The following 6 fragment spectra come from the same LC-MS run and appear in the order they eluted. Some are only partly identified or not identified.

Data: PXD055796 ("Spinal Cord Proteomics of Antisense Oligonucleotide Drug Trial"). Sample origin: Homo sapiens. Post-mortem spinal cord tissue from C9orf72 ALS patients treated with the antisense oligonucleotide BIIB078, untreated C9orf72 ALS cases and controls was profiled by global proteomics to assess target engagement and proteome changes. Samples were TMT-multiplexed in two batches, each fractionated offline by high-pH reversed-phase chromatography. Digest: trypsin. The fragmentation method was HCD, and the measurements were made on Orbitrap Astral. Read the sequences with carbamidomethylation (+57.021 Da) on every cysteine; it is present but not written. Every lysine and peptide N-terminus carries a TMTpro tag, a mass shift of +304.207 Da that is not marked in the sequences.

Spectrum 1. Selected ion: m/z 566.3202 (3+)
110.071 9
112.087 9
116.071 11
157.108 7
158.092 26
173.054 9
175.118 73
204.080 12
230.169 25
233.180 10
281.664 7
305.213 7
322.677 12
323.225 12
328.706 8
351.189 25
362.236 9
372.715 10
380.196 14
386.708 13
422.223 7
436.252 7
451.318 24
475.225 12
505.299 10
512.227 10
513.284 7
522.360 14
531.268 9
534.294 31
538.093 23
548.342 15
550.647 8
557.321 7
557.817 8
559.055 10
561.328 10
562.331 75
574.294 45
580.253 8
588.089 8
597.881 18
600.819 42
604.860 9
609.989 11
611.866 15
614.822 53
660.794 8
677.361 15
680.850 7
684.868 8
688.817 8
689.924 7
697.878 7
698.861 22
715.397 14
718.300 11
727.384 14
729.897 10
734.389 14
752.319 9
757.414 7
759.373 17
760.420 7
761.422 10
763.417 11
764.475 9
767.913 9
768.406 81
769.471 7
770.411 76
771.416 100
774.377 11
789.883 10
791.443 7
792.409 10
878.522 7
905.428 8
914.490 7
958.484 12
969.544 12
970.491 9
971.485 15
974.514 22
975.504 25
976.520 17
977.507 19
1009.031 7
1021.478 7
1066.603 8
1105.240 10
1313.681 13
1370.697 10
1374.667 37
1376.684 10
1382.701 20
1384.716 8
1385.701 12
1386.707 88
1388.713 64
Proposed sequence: GKEAEVQGDR [more likely than not]
Assignments: 112.09: Imm-R-NH3 | 157.11: y1-H2O | 158.09: y1-NH3 | 175.12: y1 | 305.21: tag ion | 362.24: b1 | 475.23: y4 | 562.33: b5²⁺ | 574.29: y5 | 611.87: b6²⁺ | 774.38: y7

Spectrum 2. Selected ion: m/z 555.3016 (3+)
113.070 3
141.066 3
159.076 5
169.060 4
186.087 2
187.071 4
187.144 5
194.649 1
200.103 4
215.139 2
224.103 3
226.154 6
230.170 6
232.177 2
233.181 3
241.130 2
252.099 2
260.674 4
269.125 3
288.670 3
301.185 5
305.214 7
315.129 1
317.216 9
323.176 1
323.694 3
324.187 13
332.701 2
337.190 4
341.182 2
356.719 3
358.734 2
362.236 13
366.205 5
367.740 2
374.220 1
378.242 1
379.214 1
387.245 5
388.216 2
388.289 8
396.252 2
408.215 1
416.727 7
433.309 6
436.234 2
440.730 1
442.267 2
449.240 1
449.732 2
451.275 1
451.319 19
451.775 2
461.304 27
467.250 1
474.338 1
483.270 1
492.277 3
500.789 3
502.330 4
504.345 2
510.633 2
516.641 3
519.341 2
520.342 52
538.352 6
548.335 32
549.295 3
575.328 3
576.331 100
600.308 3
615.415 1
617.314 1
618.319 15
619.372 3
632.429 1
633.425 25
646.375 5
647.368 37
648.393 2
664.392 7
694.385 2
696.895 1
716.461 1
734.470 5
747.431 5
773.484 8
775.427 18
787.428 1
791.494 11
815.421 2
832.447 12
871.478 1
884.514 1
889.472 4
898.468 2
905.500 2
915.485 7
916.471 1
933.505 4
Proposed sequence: GVDAQGTLS(+79.97)K [almost certain]
Mods: phosphorylation on S9
Elemental formula: C56[13C]14H121N14[15N]4O25P
Share of listed intensity explained: 74%
Assignments: 141.07: internal GT-H2O | 159.08: internal GT | 186.09: internal QG | 187.07: internal DA | 187.14: internal TL-CO | 200.10: internal AQ | 215.14: internal TL | 260.67: y2-H3PO4²⁺ | 305.21: tag ion | 315.13: internal DAQ | 317.22: y3-H3PO4²⁺ | 362.24: b1 | 366.21: y3²⁺ | 367.74: y4-H3PO4²⁺ | 396.25: y5-H3PO4²⁺ | 408.22: y4-NH3²⁺ | 416.73: y4²⁺ | 433.31: a2 | 436.23: y5-H2O²⁺ | 451.32: y1 | 461.30: b2 | 520.34: y2-H3PO4 | 548.34: a3 | 549.30: precursor-H2O³⁺ | 576.33: b3 | 600.31: y2-H2O | 618.32: y2 | 619.37: a4 | 633.43: y3-H3PO4 | 647.37: b4 | 734.47: y4-H3PO4 | 747.43: a5 | 775.43: b5 | 791.49: y5-H3PO4 | 815.42: b6-NH3 | 832.45: b6 | 889.47: y5 | 905.50: a7 | 915.49: b7-H2O | 916.47: b7-NH3 | 933.51: b7

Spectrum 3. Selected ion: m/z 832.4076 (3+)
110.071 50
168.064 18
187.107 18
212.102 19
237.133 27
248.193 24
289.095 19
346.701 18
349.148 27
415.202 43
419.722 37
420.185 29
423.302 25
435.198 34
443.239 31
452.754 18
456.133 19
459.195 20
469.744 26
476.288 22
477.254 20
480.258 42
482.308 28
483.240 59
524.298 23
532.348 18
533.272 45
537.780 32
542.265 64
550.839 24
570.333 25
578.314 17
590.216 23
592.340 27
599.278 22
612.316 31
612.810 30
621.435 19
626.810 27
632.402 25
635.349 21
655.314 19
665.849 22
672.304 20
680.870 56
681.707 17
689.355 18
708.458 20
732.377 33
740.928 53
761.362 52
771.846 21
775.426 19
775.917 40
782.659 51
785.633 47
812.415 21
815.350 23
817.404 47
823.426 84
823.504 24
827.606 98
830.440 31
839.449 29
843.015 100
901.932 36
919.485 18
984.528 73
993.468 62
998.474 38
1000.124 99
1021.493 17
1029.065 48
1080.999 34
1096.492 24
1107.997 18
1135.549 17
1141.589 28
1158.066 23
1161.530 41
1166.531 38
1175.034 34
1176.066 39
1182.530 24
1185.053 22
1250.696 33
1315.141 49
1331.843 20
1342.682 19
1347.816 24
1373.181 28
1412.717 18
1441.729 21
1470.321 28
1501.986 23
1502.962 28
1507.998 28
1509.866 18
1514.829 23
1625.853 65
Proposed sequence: no confident match

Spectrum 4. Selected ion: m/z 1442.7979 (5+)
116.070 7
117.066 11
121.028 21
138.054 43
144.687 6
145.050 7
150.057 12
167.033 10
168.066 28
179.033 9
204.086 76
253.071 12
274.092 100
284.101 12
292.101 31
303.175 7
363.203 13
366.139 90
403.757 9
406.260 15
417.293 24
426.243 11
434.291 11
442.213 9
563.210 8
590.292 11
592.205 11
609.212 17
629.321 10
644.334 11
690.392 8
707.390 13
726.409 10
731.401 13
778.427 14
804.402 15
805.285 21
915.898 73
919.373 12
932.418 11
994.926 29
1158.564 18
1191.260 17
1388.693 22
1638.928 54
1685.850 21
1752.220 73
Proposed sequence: none found

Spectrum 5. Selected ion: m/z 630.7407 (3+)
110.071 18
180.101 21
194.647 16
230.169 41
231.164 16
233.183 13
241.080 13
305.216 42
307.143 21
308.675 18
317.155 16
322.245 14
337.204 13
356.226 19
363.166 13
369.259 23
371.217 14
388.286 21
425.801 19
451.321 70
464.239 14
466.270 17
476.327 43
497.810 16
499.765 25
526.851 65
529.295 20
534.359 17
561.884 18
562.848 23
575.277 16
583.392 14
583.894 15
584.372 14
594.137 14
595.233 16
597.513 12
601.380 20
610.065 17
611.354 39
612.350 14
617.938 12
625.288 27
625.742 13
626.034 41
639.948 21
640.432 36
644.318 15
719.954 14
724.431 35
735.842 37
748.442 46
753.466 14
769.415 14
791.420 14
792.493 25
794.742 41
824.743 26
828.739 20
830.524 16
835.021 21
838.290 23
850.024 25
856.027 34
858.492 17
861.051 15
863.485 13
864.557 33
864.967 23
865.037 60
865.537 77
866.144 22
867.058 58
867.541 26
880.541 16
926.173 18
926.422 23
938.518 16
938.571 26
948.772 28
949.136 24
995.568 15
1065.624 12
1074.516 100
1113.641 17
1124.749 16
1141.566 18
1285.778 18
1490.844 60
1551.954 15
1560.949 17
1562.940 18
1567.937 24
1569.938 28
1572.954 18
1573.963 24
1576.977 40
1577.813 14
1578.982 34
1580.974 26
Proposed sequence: none found

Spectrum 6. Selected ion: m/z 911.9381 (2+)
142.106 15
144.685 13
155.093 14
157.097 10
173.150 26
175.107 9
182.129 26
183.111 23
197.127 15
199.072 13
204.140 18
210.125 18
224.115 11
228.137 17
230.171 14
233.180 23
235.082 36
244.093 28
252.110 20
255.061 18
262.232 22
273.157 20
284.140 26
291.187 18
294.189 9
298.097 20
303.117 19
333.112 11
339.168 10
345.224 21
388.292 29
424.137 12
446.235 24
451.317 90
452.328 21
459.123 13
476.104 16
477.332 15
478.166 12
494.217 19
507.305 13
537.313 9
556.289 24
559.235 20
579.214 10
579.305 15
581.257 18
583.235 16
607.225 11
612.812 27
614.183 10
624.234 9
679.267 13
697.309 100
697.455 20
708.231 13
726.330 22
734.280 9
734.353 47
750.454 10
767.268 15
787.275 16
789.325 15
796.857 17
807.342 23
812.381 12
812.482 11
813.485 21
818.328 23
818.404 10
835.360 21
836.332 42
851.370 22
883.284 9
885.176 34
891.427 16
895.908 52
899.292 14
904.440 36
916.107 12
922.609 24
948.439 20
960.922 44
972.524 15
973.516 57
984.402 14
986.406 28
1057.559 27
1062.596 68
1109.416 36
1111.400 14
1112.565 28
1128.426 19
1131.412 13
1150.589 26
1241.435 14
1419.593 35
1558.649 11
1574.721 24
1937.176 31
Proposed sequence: unidentified